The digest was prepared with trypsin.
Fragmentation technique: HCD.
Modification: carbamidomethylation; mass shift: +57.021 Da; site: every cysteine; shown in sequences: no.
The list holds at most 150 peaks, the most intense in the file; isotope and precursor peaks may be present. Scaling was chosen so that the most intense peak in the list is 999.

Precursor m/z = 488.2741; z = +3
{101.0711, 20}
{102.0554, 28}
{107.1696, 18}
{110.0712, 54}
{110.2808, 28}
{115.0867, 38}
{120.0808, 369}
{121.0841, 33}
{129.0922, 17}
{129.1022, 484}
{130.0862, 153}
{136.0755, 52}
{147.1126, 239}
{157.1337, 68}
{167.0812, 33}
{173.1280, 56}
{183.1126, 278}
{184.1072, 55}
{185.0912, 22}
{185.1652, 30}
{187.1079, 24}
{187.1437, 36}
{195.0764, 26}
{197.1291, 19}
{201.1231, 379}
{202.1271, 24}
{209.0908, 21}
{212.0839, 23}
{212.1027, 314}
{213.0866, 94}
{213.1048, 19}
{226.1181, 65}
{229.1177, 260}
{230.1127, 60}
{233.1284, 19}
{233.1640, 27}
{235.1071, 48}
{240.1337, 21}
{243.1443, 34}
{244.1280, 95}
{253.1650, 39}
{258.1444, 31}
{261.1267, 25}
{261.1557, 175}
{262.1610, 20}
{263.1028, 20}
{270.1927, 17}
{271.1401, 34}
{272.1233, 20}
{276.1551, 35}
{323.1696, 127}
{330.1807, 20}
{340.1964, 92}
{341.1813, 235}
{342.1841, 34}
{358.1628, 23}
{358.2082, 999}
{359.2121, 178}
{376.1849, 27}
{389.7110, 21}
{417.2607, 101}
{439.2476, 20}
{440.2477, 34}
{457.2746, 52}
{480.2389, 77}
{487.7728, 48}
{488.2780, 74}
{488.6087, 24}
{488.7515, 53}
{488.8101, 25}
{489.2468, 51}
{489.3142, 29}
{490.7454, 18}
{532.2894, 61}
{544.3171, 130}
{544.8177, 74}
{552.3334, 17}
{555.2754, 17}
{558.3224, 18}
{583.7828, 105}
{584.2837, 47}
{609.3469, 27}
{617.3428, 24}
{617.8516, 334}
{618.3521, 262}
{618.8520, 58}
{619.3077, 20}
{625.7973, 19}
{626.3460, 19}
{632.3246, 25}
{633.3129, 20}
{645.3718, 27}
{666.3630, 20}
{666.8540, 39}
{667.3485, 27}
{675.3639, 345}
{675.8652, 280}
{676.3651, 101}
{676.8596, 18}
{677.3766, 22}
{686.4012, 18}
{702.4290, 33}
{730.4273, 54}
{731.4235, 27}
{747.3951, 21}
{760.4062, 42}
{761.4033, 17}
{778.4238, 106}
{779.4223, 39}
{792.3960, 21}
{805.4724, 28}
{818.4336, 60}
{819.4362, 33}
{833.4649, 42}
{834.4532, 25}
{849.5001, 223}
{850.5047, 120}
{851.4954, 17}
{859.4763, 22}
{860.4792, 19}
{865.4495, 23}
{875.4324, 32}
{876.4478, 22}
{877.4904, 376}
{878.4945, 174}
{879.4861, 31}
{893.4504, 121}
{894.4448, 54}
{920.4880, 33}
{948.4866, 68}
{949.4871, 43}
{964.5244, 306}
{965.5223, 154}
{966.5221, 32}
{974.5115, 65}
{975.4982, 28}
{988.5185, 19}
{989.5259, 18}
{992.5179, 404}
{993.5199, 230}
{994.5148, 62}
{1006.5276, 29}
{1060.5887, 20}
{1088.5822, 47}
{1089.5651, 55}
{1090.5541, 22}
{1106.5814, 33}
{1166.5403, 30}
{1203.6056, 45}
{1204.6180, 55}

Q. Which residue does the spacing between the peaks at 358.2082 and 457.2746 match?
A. The two peaks differ by 99.0664; this matches valine (V), residue mass 99.0684.

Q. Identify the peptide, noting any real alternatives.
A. LDFLRPYTVPNK, probability 99%

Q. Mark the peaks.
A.
120.0808  Imm-F
121.0841  Imm-F 13C
129.1022  y1-H2O
130.0862  y1-NH3
136.0755  Imm-Y
147.1126  y1
184.1072  int PN-CO
197.1291  int VP
201.1231  a2
202.1271  a2 13C
212.1027  int PN
213.1048  int PN 13C
229.1177  b2
235.1071  int DF-CO
243.1443  y2-H2O
244.1280  y2-NH3
261.1557  y2
262.1610  y2 13C
263.1028  int DF
270.1927  int LR
340.1964  y3-H2O
341.1813  y3-NH3
342.1841  y3-NH3 13C
358.2082  y3
359.2121  y3 13C
376.1849  b3
417.2607  int FLR
440.2477  y4-NH3
457.2746  y4
532.2894  int DFLR
544.3171  y9++
544.8177  y9++ 13C
558.3224  y5
617.8516  y10++
618.3521  y10++ 13C
618.8520  y10++ 13C2
645.3718  b5
666.3630  y11-H2O++
666.8540  y11-NH3++
675.3639  y11++
675.8652  y11++ 13C
676.3651  y11++ 13C2
818.4336  y7
819.4362  y7 13C
988.5185  b8-H2O
989.5259  b8-H2O 13C
1006.5276  b8
1088.5822  b9-NH3

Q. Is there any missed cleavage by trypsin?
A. Missed sites: 0.

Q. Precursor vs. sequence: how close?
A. Error +1.7 ppm vs. calculated m/z 488.2733.